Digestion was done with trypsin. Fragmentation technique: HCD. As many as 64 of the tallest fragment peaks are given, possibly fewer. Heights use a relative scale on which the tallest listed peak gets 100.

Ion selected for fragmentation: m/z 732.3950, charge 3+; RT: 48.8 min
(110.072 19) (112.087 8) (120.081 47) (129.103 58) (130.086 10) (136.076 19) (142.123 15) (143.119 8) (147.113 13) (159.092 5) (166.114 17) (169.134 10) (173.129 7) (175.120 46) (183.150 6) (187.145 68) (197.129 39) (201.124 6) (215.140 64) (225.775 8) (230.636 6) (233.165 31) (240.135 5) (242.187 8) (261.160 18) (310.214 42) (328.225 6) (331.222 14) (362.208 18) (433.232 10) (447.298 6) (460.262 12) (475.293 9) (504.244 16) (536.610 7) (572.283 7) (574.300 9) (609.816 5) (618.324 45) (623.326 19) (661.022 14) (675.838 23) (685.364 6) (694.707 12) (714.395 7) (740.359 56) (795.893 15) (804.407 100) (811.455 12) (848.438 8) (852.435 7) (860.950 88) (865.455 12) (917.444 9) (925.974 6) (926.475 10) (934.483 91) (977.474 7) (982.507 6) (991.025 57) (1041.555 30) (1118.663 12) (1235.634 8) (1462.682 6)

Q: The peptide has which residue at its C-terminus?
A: Residue: arginine (R).

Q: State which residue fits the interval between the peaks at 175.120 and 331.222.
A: The spacing comes out at 156.102. That corresponds to arginine (R), residue mass 156.101.

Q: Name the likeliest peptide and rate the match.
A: ITLFLKEDQLEYLEERR
Probability: 99%

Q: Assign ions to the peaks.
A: 112.09 is immonium R-NH3, 120.08 is immonium F, 136.08 is immonium Y, 166.11 is y(2)++, 175.12 is y(1)+, 187.15 is a(2)+, 197.13 is b(2)-H2O+, 215.14 is b(2)+, 230.64 is y(3)++, 233.17 is internal-LF-CO, 242.19 is internal-LK, 261.16 is internal-LF, 310.21 is b(3)-H2O+, 328.23 is b(3)+, 331.22 is y(2)+, 362.21 is internal-TLF, 433.23 is y(6)++, 447.30 is a(4)+, 460.26 is y(3)+, 475.29 is b(4)+, 572.28 is y(4)-NH3+, 609.82 is y(9)-NH3++, 618.32 is y(9)++, 623.33 is y(14)+++, 661.02 is y(15)+++, 675.84 is y(10)++, 685.36 is y(5)-NH3+, 694.71 is y(16)+++, 740.36 is y(11)++, 795.89 is y(12)-NH3++, 804.41 is y(12)++, 852.44 is y(13)-NH3++, 860.95 is y(13)++, 865.46 is y(6)+, 925.97 is y(14)-NH3++, 926.48 is y(14)-NH3++ isotope, 934.48 is y(14)++, 977.47 is y(7)-NH3+, 982.51 is y(15)-NH3++, 991.03 is y(15)++, 1041.56 is y(16)++, 1235.63 is y(9)+, 1462.68 is y(11)-NH3+